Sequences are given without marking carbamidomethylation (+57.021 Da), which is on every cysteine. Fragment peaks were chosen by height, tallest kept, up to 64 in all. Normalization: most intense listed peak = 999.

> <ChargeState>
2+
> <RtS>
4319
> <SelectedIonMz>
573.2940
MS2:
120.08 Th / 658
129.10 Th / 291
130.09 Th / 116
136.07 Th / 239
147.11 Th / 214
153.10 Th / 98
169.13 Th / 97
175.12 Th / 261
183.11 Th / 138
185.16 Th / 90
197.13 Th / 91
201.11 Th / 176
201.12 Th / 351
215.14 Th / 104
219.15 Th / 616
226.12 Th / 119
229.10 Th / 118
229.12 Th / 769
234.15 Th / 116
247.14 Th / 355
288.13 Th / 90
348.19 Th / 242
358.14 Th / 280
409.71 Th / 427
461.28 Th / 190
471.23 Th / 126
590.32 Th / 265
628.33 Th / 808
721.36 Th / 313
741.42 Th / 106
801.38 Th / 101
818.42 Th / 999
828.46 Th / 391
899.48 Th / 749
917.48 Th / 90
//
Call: LDVPMELNSK (prob. 99%)
Modifications: none
Calculated mass: 1144.5798 Da
Mass error: -5.5 ppm
Explained intensity: 53%
Bond coverage: 8 of 9
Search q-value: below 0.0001
Organism: Rattus norvegicus
Measured neutral mass: 1144.573 Da
Order taken from the database: L1-D2
Annotation:
y1: 147.11
y2: 234.15
y3: 348.19
y4: 461.28
y5: 590.32
y6: 721.36
y7: 818.42
y7(2+): 409.71
y8: 917.48
b2: 229.12
y1-H2O: 129.10
y1-NH3: 130.09
y7-NH3: 801.38
a2: 201.12
internal VP-CO: 169.13
internal VP: 197.13
internal PM-CO: 201.11
internal PM: 229.10
internal PME: 358.14
internal PMEL: 471.23

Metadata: This sample is of Rattus norvegicus origin. Digestion: trypsin. The mass spectrometer used for acquisition was Q Exactive.